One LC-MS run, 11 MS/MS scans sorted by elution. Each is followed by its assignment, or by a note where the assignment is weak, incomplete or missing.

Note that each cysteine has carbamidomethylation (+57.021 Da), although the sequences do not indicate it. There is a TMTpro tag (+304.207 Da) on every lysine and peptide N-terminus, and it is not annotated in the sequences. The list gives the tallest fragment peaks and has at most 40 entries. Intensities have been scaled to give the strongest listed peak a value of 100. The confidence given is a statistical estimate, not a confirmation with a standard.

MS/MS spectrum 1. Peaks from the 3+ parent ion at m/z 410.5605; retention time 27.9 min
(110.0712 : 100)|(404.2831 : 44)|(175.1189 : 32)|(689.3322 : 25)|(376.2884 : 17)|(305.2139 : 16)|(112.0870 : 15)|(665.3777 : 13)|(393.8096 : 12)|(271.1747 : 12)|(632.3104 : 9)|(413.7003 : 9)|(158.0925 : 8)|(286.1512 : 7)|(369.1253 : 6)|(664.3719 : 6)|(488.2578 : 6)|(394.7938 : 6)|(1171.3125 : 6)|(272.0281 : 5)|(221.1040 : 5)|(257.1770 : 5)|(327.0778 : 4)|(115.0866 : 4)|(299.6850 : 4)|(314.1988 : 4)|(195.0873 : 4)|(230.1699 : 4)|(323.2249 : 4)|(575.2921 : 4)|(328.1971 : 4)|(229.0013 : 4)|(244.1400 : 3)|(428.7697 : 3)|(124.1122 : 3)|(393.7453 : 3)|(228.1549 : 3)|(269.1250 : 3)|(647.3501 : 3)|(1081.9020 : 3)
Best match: VHGGSGGAQR
Confidence: very strong
What each peak is: 110.0712 [imm. H], 404.2831 [b1], 175.1189 [y1], 689.3322 [y8], 376.2884 [a1], 305.2139 [whole tag], 112.0870 [imm. R-NH3], 271.1747 [b2++], 632.3104 [y7], 413.7003 [y9++], 158.0925 [y1-NH3], 286.1512 [y2-NH3], 488.2578 [y5], 299.6850 [b3++], 195.0873 [internal HG], 575.2921 [y6], 328.1971 [b4++]

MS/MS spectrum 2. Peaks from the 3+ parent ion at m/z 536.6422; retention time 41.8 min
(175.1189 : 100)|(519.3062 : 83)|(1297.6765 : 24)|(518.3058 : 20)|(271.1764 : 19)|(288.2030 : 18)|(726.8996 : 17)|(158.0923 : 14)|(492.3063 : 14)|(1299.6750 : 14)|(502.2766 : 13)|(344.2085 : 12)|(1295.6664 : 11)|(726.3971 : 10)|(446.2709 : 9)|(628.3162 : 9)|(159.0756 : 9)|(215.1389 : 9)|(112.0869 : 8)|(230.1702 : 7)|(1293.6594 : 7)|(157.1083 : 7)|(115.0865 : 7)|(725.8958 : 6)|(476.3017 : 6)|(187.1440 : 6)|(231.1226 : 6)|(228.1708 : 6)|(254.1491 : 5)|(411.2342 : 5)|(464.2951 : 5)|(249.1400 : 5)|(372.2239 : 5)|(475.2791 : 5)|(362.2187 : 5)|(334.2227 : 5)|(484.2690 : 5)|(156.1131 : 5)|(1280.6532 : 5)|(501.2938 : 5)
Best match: EKNPGNQGR
Confidence: strong
What each peak is: 175.1189 [y1], 158.0923 [y1-NH3], 628.3162 [y6], 112.0869 [imm. R-NH3], 157.1083 [y1-H2O]

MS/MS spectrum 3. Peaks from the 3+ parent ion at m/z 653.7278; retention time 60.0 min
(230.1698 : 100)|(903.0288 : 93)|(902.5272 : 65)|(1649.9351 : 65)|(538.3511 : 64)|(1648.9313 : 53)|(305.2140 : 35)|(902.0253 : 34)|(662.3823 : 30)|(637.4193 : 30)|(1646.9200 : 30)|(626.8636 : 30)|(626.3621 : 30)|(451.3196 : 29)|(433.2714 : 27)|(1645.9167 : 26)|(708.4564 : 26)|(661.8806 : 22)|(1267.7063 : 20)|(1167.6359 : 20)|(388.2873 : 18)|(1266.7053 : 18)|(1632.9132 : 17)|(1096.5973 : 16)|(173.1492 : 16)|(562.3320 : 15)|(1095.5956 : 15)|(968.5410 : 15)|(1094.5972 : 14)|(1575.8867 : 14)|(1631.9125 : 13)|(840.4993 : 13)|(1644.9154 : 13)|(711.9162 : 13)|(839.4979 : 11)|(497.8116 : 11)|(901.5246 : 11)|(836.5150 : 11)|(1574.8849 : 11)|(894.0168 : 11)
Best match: QKEEQAVSK
Confidence: very strong
What each peak is: 538.3511 [y2], 305.2140 [whole tag], 662.3823 [b6++ 13C], 637.4193 [y3], 626.8636 [b5++ 13C], 626.3621 [b5++], 451.3196 [y1], 433.2714 [b1], 708.4564 [y4], 661.8806 [b6++], 1096.5973 [y7 13C2], 562.3320 [b4++], 1095.5956 [y7 13C], 1094.5972 [y7], 497.8116 [b3++], 836.5150 [y5]

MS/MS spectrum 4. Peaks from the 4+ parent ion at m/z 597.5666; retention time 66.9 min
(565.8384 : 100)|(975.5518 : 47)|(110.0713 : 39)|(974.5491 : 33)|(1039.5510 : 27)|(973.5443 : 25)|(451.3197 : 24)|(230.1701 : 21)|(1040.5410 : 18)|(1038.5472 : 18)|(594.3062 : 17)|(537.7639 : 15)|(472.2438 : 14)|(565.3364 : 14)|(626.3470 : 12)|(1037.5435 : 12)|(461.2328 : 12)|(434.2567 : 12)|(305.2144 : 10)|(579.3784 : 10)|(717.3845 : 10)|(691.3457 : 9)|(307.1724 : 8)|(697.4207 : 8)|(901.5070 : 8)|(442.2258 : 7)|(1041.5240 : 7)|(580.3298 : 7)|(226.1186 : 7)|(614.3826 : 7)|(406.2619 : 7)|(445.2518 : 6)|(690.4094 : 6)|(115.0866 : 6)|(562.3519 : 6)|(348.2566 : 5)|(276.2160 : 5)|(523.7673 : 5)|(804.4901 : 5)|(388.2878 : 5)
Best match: TSSHPEMLHGMAPQQK
Confidence: very strong
What each peak is: 110.0713 [imm. H], 451.3197 [y1], 594.3062 [b8++], 537.7639 [b7++], 472.2438 [b6++], 461.2328 [b10+++], 305.2144 [whole tag], 579.3784 [y2], 717.3845 [b4], 691.3457 [b10++], 442.2258 [b9+++], 580.3298 [b3], 406.2619 [b1], 690.4094 [y3-NH3], 562.3519 [y2-NH3], 804.4901 [y4]

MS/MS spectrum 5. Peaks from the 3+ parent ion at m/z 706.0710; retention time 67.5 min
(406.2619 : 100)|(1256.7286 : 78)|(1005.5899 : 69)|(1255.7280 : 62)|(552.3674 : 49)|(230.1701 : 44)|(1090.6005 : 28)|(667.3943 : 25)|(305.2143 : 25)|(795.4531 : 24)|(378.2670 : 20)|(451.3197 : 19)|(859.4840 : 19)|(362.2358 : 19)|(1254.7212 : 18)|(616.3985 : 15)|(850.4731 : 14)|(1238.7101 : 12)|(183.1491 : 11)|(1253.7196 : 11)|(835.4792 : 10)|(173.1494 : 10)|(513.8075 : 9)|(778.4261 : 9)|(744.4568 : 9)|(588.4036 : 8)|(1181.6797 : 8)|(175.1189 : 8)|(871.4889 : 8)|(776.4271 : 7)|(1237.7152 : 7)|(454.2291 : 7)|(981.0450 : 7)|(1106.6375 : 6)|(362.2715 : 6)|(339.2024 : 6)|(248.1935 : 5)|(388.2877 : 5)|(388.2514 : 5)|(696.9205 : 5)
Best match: SSKDPSAPPAPANLR
Confidence: weak
What each peak is: 1090.6005 [y11], 305.2143 [whole tag], 835.4792 [y8], 513.8075 [b4++], 175.1189 [y1], 1106.6375 [b5-NH3]
Looks chimeric with: TPIQDTK [z=2] - 451.3197 [y1], 552.3674 [y2], 616.3985 [b3], 667.3943 [y3], 744.4568 [b4], 795.4531 [y4], 859.4840 [b5], 1005.5899 [y6]

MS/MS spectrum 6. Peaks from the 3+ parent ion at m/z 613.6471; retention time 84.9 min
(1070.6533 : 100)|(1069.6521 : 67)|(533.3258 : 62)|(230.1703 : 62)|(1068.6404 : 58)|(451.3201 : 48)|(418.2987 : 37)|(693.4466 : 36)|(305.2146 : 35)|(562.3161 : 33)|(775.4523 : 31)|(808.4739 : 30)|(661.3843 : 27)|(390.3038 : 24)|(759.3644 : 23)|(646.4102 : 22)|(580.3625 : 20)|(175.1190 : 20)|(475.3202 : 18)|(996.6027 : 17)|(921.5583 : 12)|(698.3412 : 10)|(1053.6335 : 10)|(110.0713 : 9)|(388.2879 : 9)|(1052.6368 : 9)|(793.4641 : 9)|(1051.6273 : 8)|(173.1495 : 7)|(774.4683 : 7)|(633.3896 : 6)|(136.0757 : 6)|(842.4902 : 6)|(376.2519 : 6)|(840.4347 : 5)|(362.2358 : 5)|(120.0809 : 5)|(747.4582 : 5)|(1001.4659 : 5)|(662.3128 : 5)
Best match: AGEVINQPM(ox)MMAAR
Confidence: very weak
Other contenders: AGEVINQPMMM(ox)AAR [very weak]; AGEVINQPMM(ox)MAAR [very weak]
Positional isomers that this scan does not fully resolve.
What each peak is (top candidate): 305.2146 [whole tag], 562.3161 [b3], 661.3843 [b4], 759.3644 [y7-CH4SO], 175.1190 [y1], 774.4683 [b5], 633.3896 [a4], 376.2519 [b1], 1001.4659 [y9-CH4SO], 662.3128 [y6-CH4SO]

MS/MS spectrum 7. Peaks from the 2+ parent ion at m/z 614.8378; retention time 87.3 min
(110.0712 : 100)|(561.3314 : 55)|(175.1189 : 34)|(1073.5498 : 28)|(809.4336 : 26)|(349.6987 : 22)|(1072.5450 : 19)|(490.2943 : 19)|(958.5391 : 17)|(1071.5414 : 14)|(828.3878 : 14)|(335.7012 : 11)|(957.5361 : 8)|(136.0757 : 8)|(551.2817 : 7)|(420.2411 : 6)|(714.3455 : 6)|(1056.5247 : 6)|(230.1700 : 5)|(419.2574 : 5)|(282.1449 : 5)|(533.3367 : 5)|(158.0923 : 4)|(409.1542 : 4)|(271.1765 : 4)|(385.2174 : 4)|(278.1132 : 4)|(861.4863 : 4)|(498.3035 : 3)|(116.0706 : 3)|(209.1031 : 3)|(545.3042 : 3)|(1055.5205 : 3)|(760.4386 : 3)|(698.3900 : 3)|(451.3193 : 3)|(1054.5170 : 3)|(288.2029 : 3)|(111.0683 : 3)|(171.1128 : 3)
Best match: DMYNIIR
Confidence: very strong
What each peak is: 175.1189 [y1], 809.4336 [y6], 828.3878 [b4], 136.0757 [imm. Y], 551.2817 [b2], 420.2411 [b1], 714.3455 [b3], 158.0923 [y1-NH3], 409.1542 [internal MYN], 271.1765 [y2-NH3], 498.3035 [y4-NH3], 288.2029 [y2]
Looks chimeric with: NAAHALPTTLGALER [z=3] - 490.2943 [b2], 545.3042 [y5], 561.3314 [b3], 698.3900 [b4], 957.5361 [y9]

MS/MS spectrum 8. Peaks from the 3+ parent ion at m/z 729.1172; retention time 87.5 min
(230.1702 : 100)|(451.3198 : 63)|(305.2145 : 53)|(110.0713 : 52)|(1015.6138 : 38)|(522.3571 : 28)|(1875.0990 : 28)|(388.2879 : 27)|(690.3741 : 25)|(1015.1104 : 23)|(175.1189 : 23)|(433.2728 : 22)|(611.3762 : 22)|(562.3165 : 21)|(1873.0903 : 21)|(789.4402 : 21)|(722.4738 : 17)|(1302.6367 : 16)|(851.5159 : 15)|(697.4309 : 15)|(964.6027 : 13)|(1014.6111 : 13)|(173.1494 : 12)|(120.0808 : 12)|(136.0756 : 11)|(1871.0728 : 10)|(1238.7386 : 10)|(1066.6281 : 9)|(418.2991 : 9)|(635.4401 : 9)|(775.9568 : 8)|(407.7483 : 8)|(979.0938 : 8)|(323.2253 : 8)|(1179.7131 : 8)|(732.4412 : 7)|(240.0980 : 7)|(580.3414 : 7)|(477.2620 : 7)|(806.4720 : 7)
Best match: QEQVKIESLAK
Confidence: very strong
What each peak is: 451.3198 [y1], 305.2145 [whole tag], 522.3571 [y2], 690.3741 [b3], 433.2728 [b1], 611.3762 [b5++], 562.3165 [b2], 789.4402 [b4], 722.4738 [y4], 851.5159 [y5], 964.6027 [y6], 635.4401 [y3], 775.9568 [b8++], 732.4412 [b7++]

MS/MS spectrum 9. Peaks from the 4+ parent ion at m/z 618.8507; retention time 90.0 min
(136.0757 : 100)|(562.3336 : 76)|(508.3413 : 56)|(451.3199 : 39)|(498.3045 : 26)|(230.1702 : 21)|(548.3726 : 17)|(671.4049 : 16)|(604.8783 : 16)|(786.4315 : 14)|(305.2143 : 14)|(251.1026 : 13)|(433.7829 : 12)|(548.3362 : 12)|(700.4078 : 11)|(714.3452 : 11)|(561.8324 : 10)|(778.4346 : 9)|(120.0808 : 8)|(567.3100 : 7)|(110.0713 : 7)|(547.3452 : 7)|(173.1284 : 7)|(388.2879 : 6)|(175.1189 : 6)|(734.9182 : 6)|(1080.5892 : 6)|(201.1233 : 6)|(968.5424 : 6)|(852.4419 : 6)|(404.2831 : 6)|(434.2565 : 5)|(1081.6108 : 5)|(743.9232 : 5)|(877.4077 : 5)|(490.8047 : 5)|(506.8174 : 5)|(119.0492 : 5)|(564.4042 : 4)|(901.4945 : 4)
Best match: EKEQIYSSLDYGK
Confidence: very strong
What each peak is: 136.0757 [imm. Y], 562.3336 [b4++], 508.3413 [y2], 451.3199 [y1], 498.3045 [b3++], 671.4049 [y3], 786.4315 [y4], 305.2143 [whole tag], 251.1026 [internal YS], 433.7829 [b2++], 700.4078 [b6++], 778.4346 [b8-H2O++], 173.1284 [internal SL-CO], 734.9182 [b7-H2O++], 201.1233 [internal SL], 968.5424 [y6-H2O], 434.2565 [b1], 743.9232 [b7++], 901.4945 [b10++]

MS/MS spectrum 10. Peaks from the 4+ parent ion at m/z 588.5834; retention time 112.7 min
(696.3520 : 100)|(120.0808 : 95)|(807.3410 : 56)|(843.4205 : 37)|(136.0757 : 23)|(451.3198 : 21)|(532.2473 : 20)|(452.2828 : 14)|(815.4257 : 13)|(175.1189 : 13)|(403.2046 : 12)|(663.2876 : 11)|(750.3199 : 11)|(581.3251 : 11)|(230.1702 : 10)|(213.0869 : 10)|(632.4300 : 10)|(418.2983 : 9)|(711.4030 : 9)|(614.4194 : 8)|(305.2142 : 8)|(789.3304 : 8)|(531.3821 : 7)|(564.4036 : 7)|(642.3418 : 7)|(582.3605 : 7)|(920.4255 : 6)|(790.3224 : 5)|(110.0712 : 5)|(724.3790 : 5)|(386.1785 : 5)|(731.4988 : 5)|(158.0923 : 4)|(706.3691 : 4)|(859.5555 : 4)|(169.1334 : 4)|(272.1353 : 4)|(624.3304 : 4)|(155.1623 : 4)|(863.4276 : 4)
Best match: IITVQLDENNPVEMK
Confidence: strong
What each peak is: 451.3198 [y1], 632.4300 [b3], 418.2983 [b1], 711.4030 [y3], 614.4194 [b3-H2O], 305.2142 [whole tag], 531.3821 [b2], 582.3605 [y2], 731.4988 [b4], 859.5555 [b5]
Looks chimeric with: FEDFLGSMENNR [z=3] - 175.1189 [y1], 403.2046 [y3], 532.2473 [y4], 581.3251 [b2], 663.2876 [y5], 696.3520 [b3], 750.3199 [y6], 807.3410 [y7], 843.4205 [b4], 920.4255 [y8]

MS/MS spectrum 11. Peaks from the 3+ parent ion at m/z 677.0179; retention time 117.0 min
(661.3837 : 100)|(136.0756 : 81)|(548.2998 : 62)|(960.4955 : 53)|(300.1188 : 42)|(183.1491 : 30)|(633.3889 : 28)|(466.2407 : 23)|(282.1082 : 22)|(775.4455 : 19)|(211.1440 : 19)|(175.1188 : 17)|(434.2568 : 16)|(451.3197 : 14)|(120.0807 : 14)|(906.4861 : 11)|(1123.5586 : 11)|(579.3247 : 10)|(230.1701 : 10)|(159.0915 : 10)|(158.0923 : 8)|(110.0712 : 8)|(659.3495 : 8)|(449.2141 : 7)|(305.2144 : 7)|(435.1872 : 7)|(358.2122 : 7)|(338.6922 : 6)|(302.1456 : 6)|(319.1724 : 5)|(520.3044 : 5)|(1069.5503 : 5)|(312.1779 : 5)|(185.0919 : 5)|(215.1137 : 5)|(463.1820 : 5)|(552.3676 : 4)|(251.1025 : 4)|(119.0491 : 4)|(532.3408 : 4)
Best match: ENLPSDYMVPIFSGR
Confidence: very strong
What each peak is: 661.3837 [b3], 136.0756 [imm. Y], 548.2998 [b2], 960.4955 [b6], 300.1188 [internal PSD], 183.1491 [internal LP-CO], 633.3889 [a3], 466.2407 [y4], 282.1082 [internal PSD-H2O], 775.4455 [y7], 211.1440 [internal LP], 175.1188 [y1], 434.2568 [b1], 120.0807 [imm. F], 906.4861 [y8], 1123.5586 [b7], 579.3247 [y5], 158.0923 [y1-NH3], 659.3495 [y6-NH3], 449.2141 [y4-NH3], 305.2144 [whole tag], 358.2122 [internal PIF], 338.6922 [y6++], 302.1456 [y3-NH3], 319.1724 [y3], 520.3044 [a2], 1069.5503 [y9], 185.0919 [internal PS], 215.1137 [y2-NH3], 463.1820 [internal PSDY]

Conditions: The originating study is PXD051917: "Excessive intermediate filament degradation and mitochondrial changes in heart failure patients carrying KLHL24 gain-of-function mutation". The biological material was derived from Homo sapiens. Digestion protease: trypsin. Data were collected with HCD fragmentation on Orbitrap Exploris 480.